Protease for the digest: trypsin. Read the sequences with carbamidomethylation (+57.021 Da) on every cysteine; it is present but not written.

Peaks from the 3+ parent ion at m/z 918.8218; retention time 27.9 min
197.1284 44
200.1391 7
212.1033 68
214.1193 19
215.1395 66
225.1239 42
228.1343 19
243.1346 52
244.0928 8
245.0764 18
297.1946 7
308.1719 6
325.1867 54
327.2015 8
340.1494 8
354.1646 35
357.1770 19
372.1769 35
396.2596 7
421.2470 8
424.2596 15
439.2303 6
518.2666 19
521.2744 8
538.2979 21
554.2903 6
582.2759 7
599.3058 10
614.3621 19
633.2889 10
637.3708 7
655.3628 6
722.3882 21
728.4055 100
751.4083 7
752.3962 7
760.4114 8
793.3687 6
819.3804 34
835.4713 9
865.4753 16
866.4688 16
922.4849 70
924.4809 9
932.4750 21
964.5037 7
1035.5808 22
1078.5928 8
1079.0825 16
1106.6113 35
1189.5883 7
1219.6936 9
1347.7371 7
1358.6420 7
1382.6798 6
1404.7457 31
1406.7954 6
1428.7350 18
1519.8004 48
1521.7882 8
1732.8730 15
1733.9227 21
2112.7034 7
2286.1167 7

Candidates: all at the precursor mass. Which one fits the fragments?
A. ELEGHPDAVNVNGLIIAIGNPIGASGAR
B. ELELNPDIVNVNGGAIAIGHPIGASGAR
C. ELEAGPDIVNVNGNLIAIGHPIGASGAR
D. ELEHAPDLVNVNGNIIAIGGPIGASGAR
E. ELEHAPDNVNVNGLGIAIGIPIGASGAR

Pick B, ELELNPDIVNVNGGAIAIGHPIGASGAR. In terms of matched b and y ions, the counts are 4 for A, 15 for B, 10 for C, 4 for D and 5 for E.

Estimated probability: 0.99
Interpreted peaks: 518.27 y6; 728.41 y8; 865.48 y9; 922.48 y10; 1035.58 y11; 1106.61 y12; 1219.69 y13; 1347.74 y15; 1404.75 y16; 866.47 y19^2+; 1078.59 y23^2+; 243.13 b2; 372.18 b3; 599.31 b5; 924.48 b8; 751.41 y17-NH3^2+; 225.12 b2-H2O; 354.16 b3-H2O; 582.28 b5-NH3; 793.37 b7-H2O; 215.14 a2; 200.14 internal LN-CO; 212.10 internal NP; 214.12 internal VN; 228.13 internal LN; 308.17 internal IGH; 325.19 internal LNP; 327.20 internal IVN; 357.18 internal ELN